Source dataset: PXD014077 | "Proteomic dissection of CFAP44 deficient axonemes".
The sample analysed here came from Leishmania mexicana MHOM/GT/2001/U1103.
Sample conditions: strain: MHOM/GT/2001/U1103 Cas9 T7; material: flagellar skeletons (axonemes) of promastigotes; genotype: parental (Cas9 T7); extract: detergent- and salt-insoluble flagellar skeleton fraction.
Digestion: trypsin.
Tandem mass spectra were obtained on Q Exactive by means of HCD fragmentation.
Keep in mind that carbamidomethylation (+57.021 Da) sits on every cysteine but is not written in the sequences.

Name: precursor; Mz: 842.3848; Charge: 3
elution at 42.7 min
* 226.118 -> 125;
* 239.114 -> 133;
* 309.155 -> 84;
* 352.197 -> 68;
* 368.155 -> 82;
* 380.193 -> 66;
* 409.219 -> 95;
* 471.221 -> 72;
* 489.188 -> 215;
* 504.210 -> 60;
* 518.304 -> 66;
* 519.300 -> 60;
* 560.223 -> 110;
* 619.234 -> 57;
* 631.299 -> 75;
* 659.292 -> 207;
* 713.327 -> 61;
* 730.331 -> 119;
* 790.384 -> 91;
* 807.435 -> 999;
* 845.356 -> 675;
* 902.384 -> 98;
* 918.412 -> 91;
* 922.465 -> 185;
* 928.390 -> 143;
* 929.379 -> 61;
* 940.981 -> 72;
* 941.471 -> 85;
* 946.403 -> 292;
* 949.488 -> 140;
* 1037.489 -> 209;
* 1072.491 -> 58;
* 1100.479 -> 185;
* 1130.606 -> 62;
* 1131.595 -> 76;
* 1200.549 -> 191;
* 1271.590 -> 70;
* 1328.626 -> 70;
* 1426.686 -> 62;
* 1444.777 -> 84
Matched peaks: y3+ +AYR 409.219, y7+ 807.435, y8+ +D 922.465, y9+ +D 1037.489, y10+ +Y 1200.549, y11+ +A 1271.590, b4+ 489.188, b5+ +A 560.223, b6+ +V 659.292, b7+ +A 730.331, b8+ +D 845.356, b9+ +T 946.403, b11+ +PG 1100.479, b9-H2O+ 928.390, b9-NH3+ 929.379, a6+ 631.299, a9+ 918.412, int PGA 226.118, int PGPG 309.155, int PGPGA 380.193, int PGAYD 504.210, int PGAYDD 619.234
Proposed peptides: {"RGCDAVADTPGPGAYDDPTSIAYR": "99%"}
Modified residues: only the fixed ones; Chemical formula: C106H161N31O39S; Calculated mass: 2524.1289 Da; Share of listed intensity explained: 75%; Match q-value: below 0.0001; Taxon: Leishmania mexicana